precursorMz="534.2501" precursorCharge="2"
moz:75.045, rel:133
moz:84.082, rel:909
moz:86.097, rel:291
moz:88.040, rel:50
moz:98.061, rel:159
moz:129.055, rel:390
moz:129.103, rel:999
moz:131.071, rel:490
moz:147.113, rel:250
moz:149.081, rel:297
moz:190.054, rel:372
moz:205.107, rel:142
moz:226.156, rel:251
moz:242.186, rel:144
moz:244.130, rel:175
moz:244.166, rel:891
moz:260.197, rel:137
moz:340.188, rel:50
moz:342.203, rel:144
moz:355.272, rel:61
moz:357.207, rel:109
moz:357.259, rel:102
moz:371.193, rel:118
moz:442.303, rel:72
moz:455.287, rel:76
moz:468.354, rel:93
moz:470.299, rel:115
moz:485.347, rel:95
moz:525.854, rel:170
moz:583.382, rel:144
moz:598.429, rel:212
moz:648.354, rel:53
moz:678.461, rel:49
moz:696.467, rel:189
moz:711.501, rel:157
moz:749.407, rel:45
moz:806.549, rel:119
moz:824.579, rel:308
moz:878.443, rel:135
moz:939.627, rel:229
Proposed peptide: [+42.0106]-M[+15.9949]ETTTADIK
Estimated confidence: almost certain
PTMs: acetylation on the N-terminus and oxidation on M1
Chemical formula: C43H74N10O19S
Calculated mass: 1066.4852 Da
Error: +0.4 ppm
Cleavages seen: 5 of 8
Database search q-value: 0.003
Protein: 40S ribosomal protein S5, putative (PF3D7_0721600, Q8IBN5)
Protein positions: 1-9
Organism: Plasmodium falciparum
Observed mass: 1066.486 Da
Fragment matches:
| m/z | ion |
|---|---|
| 84.082 | Imm-K-NH3 |
| 86.097 | Imm-L/I |
| 88.040 | Imm-D |
| 129.103 | y1-H2O |
| 147.113 | y1 |
| 190.054 | b1 |
| 242.186 | y2-H2O |
| 260.197 | y2 |
| 648.354 | y6 |
| 749.407 | y7 |
| 878.443 | y8 |

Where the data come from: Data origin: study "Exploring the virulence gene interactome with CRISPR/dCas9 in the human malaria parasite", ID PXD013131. Organism: Plasmodium falciparum 3D7. Experimental condition: strain: 3D7. Proteolytic enzyme: trypsin. These are HCD spectra acquired on Q Exactive HF-X.